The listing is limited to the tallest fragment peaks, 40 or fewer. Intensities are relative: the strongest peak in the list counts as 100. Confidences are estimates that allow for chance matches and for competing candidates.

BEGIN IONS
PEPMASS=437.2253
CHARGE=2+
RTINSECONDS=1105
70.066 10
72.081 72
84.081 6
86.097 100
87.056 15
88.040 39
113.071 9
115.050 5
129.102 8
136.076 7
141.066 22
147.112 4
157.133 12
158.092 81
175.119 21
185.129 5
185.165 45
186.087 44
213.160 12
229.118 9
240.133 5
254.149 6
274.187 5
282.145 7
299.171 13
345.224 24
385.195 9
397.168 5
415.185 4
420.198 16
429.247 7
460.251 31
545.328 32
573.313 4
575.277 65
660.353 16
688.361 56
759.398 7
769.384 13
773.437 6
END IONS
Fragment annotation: {"175.12": "y1", "274.19": "y2", "345.22": "y3", "460.25": "y4", "575.28": "y5", "688.36": "y6", "759.40": "y7", "186.09": "b2", "299.17": "b3", "282.15": "b3-NH3", "397.17": "b4-NH3", "87.06": "a1", "158.09": "a2", "157.13": "int. AL-CO", "185.13": "int. AL", "229.12": "int. LD", "415.19": "int. ALDD", "72.08": "imm V", "86.10": "imm L/I", "88.04": "imm D"}
Ranking:
1. NALDDAVR, 99%
PTMs: none | Molecular formula: C35H60N12O14 | Mass error: +1.0 ppm | Bonds covered: 7 of 7 | Order not fixed by the main ion series: none

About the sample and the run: Experimental condition: material: salivary glands (mature females); extract: soluble protein, trypsin digest. Protease used: trypsin. Tandem mass spectra were obtained on Q Exactive Plus.